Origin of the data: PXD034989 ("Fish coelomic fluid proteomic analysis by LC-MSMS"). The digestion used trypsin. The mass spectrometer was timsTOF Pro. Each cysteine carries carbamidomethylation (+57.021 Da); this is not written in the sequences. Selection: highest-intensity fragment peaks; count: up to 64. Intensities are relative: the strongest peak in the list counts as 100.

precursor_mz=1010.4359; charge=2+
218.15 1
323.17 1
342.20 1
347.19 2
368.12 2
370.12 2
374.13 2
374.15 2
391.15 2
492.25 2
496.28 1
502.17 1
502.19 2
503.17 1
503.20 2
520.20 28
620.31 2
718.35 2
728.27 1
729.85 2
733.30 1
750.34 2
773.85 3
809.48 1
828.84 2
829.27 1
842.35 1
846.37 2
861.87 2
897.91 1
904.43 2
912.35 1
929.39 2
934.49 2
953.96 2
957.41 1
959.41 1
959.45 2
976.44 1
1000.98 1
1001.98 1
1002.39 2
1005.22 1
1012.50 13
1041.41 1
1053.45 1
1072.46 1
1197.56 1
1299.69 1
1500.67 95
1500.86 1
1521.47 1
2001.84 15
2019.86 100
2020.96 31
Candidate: QDFEPPQDSEEEELEAK
Confidence in the match: 0.90
Other contenders: -
Error: -1.0 ppm
Intensity explained: 66%
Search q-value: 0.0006
Precursor neutral mass: 2018.857 Da
Residues whose order the peaks leave open: Q1-E4, P5-Q7, D8-S9, E12-L14, A16-K17
Assigned peaks: 218.15 [y2], 347.19 [y3], 374.13 [b3-NH3], 502.19 [b4-H2O], 503.17 [b4-NH3], 520.20 [b4], 718.35 [y6], 842.35 [b7], 959.41 [y8-NH3], 976.44 [y8], 1500.67 [y13], 2019.86 [precursor]